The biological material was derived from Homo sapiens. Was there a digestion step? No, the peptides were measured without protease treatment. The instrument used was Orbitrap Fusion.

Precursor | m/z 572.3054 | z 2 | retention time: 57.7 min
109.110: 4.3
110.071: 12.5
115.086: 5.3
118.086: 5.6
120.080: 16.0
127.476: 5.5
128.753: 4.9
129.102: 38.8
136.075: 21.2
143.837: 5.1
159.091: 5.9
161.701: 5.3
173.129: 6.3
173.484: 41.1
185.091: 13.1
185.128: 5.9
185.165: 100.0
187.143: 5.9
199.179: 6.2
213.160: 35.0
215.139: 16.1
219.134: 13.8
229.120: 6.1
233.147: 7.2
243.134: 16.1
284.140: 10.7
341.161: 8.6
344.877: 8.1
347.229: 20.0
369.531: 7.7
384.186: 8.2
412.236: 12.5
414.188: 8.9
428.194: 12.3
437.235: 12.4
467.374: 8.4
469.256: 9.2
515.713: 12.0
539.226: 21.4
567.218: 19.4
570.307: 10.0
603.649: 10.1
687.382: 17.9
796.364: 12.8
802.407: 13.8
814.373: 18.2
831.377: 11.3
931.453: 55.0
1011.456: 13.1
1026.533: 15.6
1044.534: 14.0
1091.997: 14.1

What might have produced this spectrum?
VLEDGPWKTV
Probability: 99%
Alternative assignments: none close

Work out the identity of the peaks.
118.086,y1+
219.134,y2+
347.229,y3+
687.382,y6+
802.407,y7+
931.453,y8+
1044.534,y9+
213.160,b2+
1026.533,b9+
185.165,a2+
341.161,internal GPW
412.236,internal PWK
469.256,internal GPWK
159.091,W immonium

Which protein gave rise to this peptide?
Transcription factor ATOH8 (ATOH8, Q96SQ7), residues 6 to 15.

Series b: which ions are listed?
b2 and b9.